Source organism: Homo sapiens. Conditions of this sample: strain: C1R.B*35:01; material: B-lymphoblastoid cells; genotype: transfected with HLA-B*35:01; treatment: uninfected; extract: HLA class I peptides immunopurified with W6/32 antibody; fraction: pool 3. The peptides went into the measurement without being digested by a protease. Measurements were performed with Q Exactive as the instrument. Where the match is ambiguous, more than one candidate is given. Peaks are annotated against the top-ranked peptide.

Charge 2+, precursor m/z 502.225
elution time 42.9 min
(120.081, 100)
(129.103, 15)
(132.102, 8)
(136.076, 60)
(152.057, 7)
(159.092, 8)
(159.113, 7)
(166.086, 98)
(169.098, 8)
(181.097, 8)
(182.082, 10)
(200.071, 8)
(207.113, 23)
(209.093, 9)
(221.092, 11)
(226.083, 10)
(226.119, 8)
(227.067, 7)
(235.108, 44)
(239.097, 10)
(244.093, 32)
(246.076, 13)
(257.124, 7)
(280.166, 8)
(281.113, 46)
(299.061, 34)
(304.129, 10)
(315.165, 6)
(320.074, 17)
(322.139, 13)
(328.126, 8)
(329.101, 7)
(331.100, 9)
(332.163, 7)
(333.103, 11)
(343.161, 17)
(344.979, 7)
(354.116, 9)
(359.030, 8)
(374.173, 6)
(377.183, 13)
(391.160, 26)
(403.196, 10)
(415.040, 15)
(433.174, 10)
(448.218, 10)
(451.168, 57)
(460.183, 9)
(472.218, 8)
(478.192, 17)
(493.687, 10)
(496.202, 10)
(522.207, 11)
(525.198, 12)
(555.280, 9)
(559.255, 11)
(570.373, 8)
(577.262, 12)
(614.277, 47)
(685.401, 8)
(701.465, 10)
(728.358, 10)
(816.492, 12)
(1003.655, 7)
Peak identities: [(166.086, "y1"), (281.113, "y2"), (235.108, "b2"), (322.139, "b3"), (496.202, "b5"), (304.129, "b3-H2O"), (391.160, "b4-H2O"), (478.192, "b5-H2O"), (577.262, "b6-H2O"), (207.113, "a2"), (244.093, "internal-QD"), (315.165, "internal-SVQ"), (343.161, "internal-VQD"), (120.081, "immonium F"), (136.076, "immonium Y")]
Rank 1: YASSSVQDF, confident
PTMs: none
Chemical formula: C44H62N10O17
Calculated mass: 1002.4294 Da
Explained intensity: 47%
From protein: LIM domain only protein 7 (LMO7, Q8WWI1)
Residues: 1535-1543
Taxon: Homo sapiens
Precursor neutral mass: 1002.435 Da